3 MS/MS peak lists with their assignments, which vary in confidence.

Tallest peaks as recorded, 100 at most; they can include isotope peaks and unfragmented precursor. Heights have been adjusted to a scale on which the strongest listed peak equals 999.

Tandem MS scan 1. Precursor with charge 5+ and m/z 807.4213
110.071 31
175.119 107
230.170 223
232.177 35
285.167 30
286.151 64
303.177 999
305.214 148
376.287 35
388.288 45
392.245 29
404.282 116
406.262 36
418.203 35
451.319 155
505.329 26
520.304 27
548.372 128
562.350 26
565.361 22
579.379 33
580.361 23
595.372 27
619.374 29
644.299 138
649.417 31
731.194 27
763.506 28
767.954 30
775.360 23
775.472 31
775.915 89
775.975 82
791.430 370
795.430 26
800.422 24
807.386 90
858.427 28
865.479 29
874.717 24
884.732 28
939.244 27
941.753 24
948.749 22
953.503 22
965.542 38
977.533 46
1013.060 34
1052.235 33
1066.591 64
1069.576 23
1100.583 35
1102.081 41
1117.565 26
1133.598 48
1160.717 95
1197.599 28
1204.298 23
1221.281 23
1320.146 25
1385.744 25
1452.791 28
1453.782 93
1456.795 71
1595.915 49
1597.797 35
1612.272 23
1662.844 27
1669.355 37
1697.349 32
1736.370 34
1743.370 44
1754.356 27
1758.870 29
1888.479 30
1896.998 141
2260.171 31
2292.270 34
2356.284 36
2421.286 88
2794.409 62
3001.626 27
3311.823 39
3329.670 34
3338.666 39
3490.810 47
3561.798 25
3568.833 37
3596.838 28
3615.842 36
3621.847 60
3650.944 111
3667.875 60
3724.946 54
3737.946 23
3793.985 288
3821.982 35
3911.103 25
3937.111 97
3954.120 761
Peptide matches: unassigned

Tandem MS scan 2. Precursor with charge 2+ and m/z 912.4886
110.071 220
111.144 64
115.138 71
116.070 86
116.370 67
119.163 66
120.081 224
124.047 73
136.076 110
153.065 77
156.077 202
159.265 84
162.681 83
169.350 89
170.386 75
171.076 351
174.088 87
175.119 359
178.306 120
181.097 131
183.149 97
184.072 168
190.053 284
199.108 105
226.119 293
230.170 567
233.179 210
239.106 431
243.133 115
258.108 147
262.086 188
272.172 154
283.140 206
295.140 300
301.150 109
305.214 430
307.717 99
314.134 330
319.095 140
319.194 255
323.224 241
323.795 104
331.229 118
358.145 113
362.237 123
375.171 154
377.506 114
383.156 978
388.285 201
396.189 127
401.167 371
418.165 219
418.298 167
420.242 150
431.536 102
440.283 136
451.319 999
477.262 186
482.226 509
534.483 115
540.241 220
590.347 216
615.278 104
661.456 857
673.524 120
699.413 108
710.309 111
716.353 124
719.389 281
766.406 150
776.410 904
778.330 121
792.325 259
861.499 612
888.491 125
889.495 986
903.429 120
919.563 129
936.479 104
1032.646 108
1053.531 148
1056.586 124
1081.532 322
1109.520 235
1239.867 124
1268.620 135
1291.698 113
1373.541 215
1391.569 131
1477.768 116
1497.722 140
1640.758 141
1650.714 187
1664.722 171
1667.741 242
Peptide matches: none found

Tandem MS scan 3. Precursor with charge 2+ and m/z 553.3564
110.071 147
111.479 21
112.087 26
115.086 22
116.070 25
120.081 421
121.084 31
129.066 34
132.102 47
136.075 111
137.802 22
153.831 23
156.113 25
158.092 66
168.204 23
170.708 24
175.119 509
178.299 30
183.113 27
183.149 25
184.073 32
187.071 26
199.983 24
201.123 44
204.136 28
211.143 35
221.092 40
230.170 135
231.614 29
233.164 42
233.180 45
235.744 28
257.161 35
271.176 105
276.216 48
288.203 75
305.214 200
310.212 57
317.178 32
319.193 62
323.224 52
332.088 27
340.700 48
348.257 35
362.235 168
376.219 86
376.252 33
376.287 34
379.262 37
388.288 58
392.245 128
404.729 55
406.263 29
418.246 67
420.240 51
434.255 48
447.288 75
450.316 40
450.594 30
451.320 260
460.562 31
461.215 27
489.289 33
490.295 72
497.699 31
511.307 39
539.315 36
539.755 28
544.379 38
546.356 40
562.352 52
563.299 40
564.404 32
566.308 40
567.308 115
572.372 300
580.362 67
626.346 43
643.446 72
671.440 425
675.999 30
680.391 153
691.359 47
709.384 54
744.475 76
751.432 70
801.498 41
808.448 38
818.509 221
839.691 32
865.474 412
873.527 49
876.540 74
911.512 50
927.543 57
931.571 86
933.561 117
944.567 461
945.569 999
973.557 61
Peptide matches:
* (tmtpro)-GPLVFLR 30%
Marked peaks: Imm-R-NH3 (112.087), Imm-F (120.081), Imm-F isotope (121.084), y1-NH3 (158.092), y1 (175.119), y2-NH3 (271.176), y2 (288.203), intact tag (305.214), internal-PLV (310.212), b1 (362.235), y3-NH3 (418.246), a3 (544.379), b3 (572.372), a4 (643.446), b4 (671.440), y6 (744.475), b5 (818.509)

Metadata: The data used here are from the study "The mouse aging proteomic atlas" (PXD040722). Organism(s): Mus musculus. Conditions of this sample: strain: C57BL/6J; genotype: wild type; mixed in run: ages 6, 15, 24 and 30 months. Peptides were produced with trypsin as the protease. Acquired on Orbitrap Fusion Lumos.